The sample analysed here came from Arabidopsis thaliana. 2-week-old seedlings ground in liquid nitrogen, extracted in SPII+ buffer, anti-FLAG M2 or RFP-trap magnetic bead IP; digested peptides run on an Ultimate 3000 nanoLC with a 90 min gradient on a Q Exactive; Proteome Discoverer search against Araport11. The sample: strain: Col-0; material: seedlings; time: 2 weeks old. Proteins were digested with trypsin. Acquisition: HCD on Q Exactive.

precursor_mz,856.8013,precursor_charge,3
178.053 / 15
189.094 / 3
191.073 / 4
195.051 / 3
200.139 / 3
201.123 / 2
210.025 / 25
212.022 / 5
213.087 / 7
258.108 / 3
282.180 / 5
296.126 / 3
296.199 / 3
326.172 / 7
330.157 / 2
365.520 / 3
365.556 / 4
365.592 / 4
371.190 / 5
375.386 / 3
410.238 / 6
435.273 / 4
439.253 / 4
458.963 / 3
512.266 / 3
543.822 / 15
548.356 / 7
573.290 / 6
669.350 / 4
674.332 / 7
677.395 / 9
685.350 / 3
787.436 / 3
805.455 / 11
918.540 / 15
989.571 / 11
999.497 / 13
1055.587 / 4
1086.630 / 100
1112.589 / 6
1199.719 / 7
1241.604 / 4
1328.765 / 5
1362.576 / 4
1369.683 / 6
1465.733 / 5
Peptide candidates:
  TKDLDTPDLLEQLPALQELLFR, 0.99
Elemental formula: C116H190N28O37; Theoretical neutral mass: 2567.3847 Da; Mass error: -1.0 ppm; Intensity explained: 72%; Bonds covered: 13 of 21
Fragment assignments: internal PD 213.09 | internal EQ 258.11 | internal LPA 282.18 | internal PDL 326.17 | internal LEQ 371.19 | internal QLPA 410.24 | y3 435.27 | internal PDLL 439.25 | y9^2 543.82 | y4 548.36 | b5 573.29 | b6 674.33 | y5 677.40 | b12^2 685.35 | y6-18 787.44 | y6 805.46 | y7 918.54 | y8 989.57 | b9 999.50 | y9 1086.63 | b10 1112.59 | y10 1199.72 | b11 1241.60 | b12 1369.68 | b13-17 1465.73